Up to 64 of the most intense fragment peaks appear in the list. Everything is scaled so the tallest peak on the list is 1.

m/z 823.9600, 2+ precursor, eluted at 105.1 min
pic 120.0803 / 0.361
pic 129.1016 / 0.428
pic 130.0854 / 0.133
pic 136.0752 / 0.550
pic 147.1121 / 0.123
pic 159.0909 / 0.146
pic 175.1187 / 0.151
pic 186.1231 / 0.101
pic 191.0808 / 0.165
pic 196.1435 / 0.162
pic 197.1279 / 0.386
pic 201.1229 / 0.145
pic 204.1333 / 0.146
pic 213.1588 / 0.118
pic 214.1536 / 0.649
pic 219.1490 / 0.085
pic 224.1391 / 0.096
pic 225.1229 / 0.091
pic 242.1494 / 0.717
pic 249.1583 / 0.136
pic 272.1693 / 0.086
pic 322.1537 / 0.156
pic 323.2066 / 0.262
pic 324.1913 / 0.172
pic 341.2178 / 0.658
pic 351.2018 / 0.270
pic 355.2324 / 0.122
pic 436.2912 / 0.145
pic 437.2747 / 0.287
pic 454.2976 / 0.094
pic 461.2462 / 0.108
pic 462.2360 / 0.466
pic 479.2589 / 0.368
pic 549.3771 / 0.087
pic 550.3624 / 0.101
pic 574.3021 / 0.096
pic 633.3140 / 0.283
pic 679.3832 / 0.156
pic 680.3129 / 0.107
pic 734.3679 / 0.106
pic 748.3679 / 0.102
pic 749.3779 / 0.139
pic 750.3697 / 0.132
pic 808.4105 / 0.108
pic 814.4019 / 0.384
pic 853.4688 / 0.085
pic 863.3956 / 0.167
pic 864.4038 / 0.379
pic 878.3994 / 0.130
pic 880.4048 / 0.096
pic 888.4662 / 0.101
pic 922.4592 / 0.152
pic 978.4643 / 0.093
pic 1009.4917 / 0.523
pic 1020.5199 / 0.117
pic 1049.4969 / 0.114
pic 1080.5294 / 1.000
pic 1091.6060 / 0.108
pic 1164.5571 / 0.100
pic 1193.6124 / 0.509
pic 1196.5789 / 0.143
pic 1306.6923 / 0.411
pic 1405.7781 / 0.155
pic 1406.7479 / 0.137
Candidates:
  QLVLLASNESIQFGK: 99%
Molecular formula: C74H123N19O23
Error: +0.9 ppm
Backbone bonds with an ion: 11 of 14
Precursor neutral mass: 1645.905 Da
Annotation: 147.11 [y1 +K] | 204.13 [y2 +G] | 351.20 [y3 +F] | 479.26 [y4 +Q] | 808.41 [y7 +ESI] | 922.46 [y8 +N] | 1009.49 [y9 +S] | 1080.53 [y10 +A] | 1193.61 [y11 +L] | 1306.69 [y12 +L] | 1405.78 [y13 +V] | 242.15 [b2 +QL] | 341.22 [b3 +V] | 454.30 [b4 +L] | 129.10 [y1-H2O] | 130.09 [y1-NH3] | 186.12 [y2-H2O] | 461.25 [y4-H2O] | 462.24 [y4-NH3] | 224.14 [b2-H2O] | 225.12 [b2-NH3] | 323.21 [b3-H2O] | 324.19 [b3-NH3] | 436.29 [b4-H2O] | 437.27 [b4-NH3] | 549.38 [b5-H2O] | 550.36 [b5-NH3] | 214.15 [a2] | 201.12 [int(SI)] | 213.16 [int(LV)] | 120.08 [immonium F]

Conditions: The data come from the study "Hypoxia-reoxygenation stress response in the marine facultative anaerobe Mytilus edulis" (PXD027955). Organism(s): Mytilus edulis. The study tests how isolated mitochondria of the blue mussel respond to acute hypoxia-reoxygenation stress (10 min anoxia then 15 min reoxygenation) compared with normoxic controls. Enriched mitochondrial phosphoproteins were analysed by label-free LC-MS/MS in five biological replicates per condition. The sample: material: digestive gland mitochondria; extract: phosphoprotein enrichment; treatment: hypoxia-reoxygenation (10 min anoxia, 15 min reoxygenation). Proteolysis was carried out with trypsin. Data acquired on Q Exactive.